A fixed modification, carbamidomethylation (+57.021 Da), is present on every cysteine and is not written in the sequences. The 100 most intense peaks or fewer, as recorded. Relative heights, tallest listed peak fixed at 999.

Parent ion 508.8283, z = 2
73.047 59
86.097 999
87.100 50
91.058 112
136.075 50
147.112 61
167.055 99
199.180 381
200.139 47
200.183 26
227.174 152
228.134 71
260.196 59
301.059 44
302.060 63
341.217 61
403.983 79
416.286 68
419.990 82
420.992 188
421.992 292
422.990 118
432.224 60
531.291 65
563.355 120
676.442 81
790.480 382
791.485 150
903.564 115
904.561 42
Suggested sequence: ILNIFGVIK
Assignment confidence: firm
Chemical formula: C50H85N11O11
Calculated monoisotopic mass: 1015.6430 Da
Cleavages seen: 7 of 8
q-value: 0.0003
Protein: Transferrin receptor protein 1 (TFRC, P02786)
Organism: Homo sapiens
Measured neutral mass: 1015.642 Da
Residues whose order the peaks leave open: G6-V7
Peak assignments: 86.10 (Imm-L/I); 87.10 (Imm-L/I isotope); 147.11 (y1); 199.18 (a2); 200.14 (int(LN-CO)); 200.18 (a2 isotope); 227.17 (b2); 228.13 (int(LN)); 260.20 (y2); 341.22 (b3); 416.29 (y4); 432.22 (int(NIFG)); 563.36 (y5); 676.44 (y6); 790.48 (y7); 791.49 (y7 isotope); 903.56 (y8); 904.56 (y8 isotope)

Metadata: The analysed material came from Homo sapiens. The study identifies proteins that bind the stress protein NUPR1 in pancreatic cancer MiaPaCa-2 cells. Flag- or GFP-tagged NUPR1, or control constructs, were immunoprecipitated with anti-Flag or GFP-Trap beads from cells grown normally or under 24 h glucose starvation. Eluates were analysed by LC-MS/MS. Sample details: strain: MiaPaCa-2; material: cell lysate immunoprecipitate; treatment: control (complete DMEM); time: 24 h; extract: anti-GFP immunoprecipitation (GFP-Trap). Digested with trypsin. Note that the data were acquired on Q Exactive Plus with HCD fragmentation.